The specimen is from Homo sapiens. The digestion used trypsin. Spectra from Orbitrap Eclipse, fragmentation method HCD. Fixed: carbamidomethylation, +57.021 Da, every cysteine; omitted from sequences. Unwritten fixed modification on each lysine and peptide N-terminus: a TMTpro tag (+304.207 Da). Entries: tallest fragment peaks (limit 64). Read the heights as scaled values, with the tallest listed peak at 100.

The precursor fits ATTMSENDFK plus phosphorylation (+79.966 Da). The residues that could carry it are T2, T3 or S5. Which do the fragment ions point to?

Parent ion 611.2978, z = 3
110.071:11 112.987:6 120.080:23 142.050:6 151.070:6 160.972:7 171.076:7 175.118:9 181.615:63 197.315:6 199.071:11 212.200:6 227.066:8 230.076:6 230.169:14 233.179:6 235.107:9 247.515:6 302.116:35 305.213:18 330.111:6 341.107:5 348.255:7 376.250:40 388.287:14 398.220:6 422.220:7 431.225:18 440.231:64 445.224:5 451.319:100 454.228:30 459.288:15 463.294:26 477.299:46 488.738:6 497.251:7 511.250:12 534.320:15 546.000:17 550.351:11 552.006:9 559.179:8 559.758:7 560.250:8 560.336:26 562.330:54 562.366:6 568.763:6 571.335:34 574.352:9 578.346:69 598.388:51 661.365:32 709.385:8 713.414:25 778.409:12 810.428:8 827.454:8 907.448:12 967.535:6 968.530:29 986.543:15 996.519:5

The modification is assigned to S5: ATTMS[Phospho]ENDFK. S5, not T3, is consistent with b3 at 578.346 and b4 at 709.385. Evidence: b2 at 477.299, b3 at 578.346 and b4 at 709.385. Fits S5. Does not fit T2.

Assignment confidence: 0.99
Explained peaks:
120.080 imm F
305.213 tag ion
348.255 a1
376.250 b1
451.319 y1
459.288 b2-H2O
477.299 b2
550.351 a3
560.336 b3-H2O
578.346 b3
598.388 y2
709.385 b4
713.414 y3
778.409 b5-H3PO4
810.428 y4-NH3
827.454 y4
907.448 b6-H3PO4